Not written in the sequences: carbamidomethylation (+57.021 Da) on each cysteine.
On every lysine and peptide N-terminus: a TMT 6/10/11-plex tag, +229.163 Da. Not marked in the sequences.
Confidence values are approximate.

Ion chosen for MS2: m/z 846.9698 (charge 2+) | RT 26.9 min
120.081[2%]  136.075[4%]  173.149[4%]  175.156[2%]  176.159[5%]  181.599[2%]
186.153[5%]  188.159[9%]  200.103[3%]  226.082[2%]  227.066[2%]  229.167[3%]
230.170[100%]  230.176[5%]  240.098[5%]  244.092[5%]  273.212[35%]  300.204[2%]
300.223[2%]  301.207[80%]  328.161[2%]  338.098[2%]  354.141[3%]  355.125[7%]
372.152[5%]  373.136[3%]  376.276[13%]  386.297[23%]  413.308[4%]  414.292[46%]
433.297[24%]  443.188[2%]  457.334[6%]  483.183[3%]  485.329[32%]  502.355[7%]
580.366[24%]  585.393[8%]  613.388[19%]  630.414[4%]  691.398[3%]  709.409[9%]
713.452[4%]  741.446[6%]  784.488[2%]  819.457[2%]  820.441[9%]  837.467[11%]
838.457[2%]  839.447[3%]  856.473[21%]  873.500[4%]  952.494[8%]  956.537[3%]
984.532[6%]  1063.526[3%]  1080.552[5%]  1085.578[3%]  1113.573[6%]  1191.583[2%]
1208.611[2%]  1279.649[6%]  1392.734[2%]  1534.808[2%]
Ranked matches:
- AIAQQDQEFGK (confidence 99%)
Molecular formula: C69[13C]8H123N17[15N]2O23 | Precursor mass error: +0.1 ppm | Bonds covered: 10 of 10 | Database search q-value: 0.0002 | Protein match: Tankyrase 1 binding protein 1 (Tnks1bp1, D3ZF26) | Observed mass: 1691.925 Da
Matched peaks: 230.170 whole tag, 301.207 b1, 414.292 b2, 273.212 a1, 485.329 b3, 433.297 y2, 580.366 y3, 386.297 a2, 856.473 b6, 613.388 b4, 376.276 y1, 837.467 y5, 709.409 y4, 820.441 y5-NH3, 585.393 a4, 952.494 y6, 355.125 int DQE-H2O, 1279.649 y9, 984.532 b7, 1113.573 b8, 457.334 a3, 741.446 b5, 372.152 int QQD, 244.092 int QD, 1080.552 y7, 713.452 a5, 691.398 y4-H2O, 839.447 b6-NH3, 956.537 a7, 1063.526 y7-NH3, 200.103 int AQ, 1085.578 a8, 373.136 int DQE, 1208.611 y8, 1392.734 y10, 819.457 y5-H2O, 443.188 int AQQD, 328.161 int AQQ, 838.457 parent-NH3^2, 1191.583 y8-NH3, 120.081 immonium F

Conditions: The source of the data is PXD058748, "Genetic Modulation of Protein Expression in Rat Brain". Species: Rattus norvegicus. Sample conditions: material: whole brain. enzyme=trypsin. The spectra come from Orbitrap Fusion, and fragmentation was by HCD.